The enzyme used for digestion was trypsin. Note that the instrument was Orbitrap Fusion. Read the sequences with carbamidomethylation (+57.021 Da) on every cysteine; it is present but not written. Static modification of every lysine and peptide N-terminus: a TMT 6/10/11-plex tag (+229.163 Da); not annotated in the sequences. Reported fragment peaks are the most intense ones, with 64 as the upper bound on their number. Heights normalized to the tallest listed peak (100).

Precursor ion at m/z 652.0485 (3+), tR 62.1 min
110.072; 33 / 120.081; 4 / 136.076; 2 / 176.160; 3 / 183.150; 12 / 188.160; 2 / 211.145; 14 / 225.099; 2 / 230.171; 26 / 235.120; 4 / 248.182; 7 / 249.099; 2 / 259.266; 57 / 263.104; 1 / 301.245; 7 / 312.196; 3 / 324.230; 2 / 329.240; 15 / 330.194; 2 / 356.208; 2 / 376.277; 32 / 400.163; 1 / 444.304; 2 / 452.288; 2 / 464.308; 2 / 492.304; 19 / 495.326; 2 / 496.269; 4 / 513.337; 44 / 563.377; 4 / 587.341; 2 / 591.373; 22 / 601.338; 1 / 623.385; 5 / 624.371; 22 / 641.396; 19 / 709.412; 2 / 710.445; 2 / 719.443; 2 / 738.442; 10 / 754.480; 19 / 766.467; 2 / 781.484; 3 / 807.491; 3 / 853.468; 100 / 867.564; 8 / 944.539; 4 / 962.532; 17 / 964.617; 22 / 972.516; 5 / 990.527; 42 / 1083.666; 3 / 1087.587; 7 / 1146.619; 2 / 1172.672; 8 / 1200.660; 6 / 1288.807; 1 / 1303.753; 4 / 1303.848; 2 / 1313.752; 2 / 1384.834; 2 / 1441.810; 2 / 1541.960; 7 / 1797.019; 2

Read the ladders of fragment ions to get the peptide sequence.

With m/z 652.0485 and charge 3+, the precursor has a neutral mass of 1953.124 Da.

y series, read from the C-terminus, beginning at water plus a proton (19.018):
y1 376.277: +357.259 = K(+229.16)
y2 513.337: +137.060 = H
y3 641.396: +128.059 = Q
y4 754.480: +113.084 = L/I
y5 867.564: +113.084 = L/I
y6 964.617: +97.053 = P
The last y ion falls 989.51 short of MH+, which corresponds to a stretch that the mass alone does not identify

b-ion series, N-terminus onward, starting at 1.007 (a proton):
b1 329.240: +328.233 = V with the terminal +229.16
b2 492.304: +163.064 = Y
b3 591.373: +99.069 = V
b4 738.442: +147.069 = F
b5 853.468: +115.026 = D
b6 990.527: +137.059 = H
b7 1087.587: +97.060 = P
b8 1200.660: +113.073 = L/I
b9 1313.752: +113.092 = L/I
b10 1441.810: +128.058 = Q
From the last b ion up to MH+ less water: 494.31 = a gap, perhaps H + K(+229.16)

The match is the peptide VYVFDHPLIQHK. Its calculated mass is 1953.124 Da. The masses do not tell L from I, so that choice is not read from the ladders.

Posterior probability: 99%
Fragment annotation: 376.277 y1 +K; 513.337 y2 +H; 641.396 y3 +Q; 754.480 y4 +I; 867.564 y5 +L; 964.617 y6 +P; 329.240 b1 +V; 492.304 b2 +Y; 591.373 b3 +V; 738.442 b4 +F; 853.468 b5 +D; 990.527 b6 +H; 1087.587 b7 +P; 1200.660 b8 +L; 1313.752 b9 +I; 1441.810 b10 +Q; 495.326 y2-H2O; 623.385 y3-H2O; 624.371 y3-NH3; 972.516 b6-H2O; 301.245 a1; 464.308 a2; 563.377 a3; 710.445 a4; 962.532 a6; 1172.672 a8; 183.150 int PL-CO; 211.145 int PL; 235.120 int HP; 263.104 int FD; 324.230 int PLI; 400.163 int FDH; 452.288 int PLIQ; 110.072 Imm-H; 120.081 Imm-F; 136.076 Imm-Y; 230.171 cleaved tag